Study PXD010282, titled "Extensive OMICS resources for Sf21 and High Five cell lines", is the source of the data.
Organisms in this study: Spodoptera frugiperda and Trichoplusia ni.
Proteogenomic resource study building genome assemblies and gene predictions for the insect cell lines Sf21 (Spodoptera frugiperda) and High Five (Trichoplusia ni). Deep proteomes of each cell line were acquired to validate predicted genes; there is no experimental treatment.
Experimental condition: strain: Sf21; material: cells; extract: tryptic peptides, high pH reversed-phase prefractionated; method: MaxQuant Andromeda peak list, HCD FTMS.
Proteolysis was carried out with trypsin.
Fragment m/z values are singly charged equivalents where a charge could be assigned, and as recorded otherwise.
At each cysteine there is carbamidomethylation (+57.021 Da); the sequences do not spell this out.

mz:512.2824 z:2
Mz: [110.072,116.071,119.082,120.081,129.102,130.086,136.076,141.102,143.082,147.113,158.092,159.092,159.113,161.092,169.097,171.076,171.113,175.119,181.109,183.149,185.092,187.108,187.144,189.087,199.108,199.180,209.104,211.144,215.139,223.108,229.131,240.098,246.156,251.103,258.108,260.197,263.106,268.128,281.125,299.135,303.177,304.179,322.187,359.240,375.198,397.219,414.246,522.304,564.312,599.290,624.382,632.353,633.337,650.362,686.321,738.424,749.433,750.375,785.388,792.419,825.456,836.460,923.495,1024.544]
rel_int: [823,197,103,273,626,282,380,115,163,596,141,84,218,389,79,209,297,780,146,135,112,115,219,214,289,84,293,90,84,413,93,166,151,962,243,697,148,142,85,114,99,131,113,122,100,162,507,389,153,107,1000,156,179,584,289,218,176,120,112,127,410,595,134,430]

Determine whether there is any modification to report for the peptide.
None.

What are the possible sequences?
TPSNPIPAAR (0.99)

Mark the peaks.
{"175.119": "y1+", "246.156": "y2+", "414.246": "y4+", "624.382": "y6+", "738.424": "y7+", "825.456": "y8+", "199.108": "b2+", "158.092": "y1-NH3+", "229.131": "y2-NH3+", "397.219": "y4-NH3+", "304.179": "y6-NH3++", "268.128": "b3-H2O+", "171.113": "a2+", "281.125": "int(PSN-H2O)", "299.135": "int(PSN)"}

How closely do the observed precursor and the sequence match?
Since the calculated m/z is 512.2827, the error works out to -0.6 ppm.